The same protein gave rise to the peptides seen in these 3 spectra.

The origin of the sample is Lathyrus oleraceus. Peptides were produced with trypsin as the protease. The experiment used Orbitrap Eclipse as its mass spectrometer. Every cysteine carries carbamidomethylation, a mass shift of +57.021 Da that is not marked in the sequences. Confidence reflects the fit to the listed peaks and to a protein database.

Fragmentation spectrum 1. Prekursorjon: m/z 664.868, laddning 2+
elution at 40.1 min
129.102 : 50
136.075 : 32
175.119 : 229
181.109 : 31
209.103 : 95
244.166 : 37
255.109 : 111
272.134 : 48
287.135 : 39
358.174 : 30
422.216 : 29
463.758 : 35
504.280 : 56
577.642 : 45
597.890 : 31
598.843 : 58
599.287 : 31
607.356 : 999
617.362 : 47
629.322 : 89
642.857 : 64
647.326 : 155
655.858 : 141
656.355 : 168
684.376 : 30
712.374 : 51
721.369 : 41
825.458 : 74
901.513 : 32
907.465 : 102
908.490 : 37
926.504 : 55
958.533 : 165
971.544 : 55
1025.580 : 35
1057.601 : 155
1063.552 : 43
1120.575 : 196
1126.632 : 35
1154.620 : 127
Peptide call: DRVGGNIITVER (0.99)
Explained peaks: 175.12 y1 | 255.11 b2-NH3 | 272.13 b2 | 287.14 y2-NH3 | 463.76 b9++ | 504.28 y4 | 598.84 y11-NH3++ | 599.29 b6 | 607.36 y11++ | 617.36 y5 | 655.86 precursor-H2O++ | 656.36 precursor-NH3++ | 684.38 a7 | 712.37 b7 | 825.46 b8 | 901.51 y8 | 908.49 b9-H2O | 926.50 b9 | 958.53 y9 | 1025.58 b10 | 1057.60 y10 | 1154.62 b11

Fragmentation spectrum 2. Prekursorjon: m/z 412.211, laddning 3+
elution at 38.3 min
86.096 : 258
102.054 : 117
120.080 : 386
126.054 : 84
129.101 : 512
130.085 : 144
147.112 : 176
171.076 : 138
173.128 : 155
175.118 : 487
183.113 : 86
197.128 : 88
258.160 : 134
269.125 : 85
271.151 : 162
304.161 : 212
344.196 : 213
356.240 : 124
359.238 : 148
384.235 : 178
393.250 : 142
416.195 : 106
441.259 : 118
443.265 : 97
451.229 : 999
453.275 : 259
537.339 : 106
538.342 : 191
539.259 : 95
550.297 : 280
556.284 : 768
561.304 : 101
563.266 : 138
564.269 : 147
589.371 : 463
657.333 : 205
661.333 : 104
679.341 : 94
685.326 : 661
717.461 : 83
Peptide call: RNLGDEVFER (0.99)
Explained peaks: 86.10 immonium L/I | 102.05 immonium E | 120.08 immonium F | 175.12 y1 | 271.15 b2 | 304.16 y2 | 356.24 a3 | 384.24 b3 | 441.26 b4 | 451.23 y3 | 539.26 b5-NH3 | 550.30 y4 | 556.28 b5 | 657.33 a6 | 661.33 y5-H2O | 679.34 y5 | 685.33 b6

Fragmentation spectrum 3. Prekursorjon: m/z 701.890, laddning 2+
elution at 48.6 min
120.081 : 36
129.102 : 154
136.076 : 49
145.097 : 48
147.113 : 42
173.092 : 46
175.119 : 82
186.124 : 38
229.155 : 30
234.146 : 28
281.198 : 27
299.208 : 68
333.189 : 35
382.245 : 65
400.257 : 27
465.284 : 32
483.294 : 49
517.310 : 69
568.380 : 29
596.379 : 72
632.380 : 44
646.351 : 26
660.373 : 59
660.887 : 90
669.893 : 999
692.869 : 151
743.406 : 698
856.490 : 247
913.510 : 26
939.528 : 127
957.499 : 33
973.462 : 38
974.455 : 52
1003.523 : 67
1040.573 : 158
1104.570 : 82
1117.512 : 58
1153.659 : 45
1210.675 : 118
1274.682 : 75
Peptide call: KGLTM(+15.99)LPEAISAR (0.99)
Explained peaks: 175.12 y1 | 186.12 b2 | 281.20 b3-H2O | 299.21 b3 | 333.19 y3 | 382.25 b4-H2O | 400.26 b4 | 483.29 b5-CH4SO | 517.31 y5 | 596.38 b6-CH4SO | 632.38 a6 | 646.35 y6 | 660.37 b6 | 669.89 precursor-CH4SO++ | 743.41 y7 | 856.49 y8 | 939.53 y9-CH4SO | 1003.52 y9 | 1040.57 y10-CH4SO | 1104.57 y10 | 1153.66 y11-CH4SO | 1210.68 y12-CH4SO | 1274.68 y12

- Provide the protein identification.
  Protoporphyrinogen oxidase (KIW84_064321, A0A9D5A5Z7, Pisum sativum).

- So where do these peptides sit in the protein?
  DRVGGNIITVER (101-112), RNLGDEVFER (208-217), KGLTMLPEAISAR (289-301).

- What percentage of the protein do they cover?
  Of the 550 residues in the protein, the peptides cover 35, or 6%.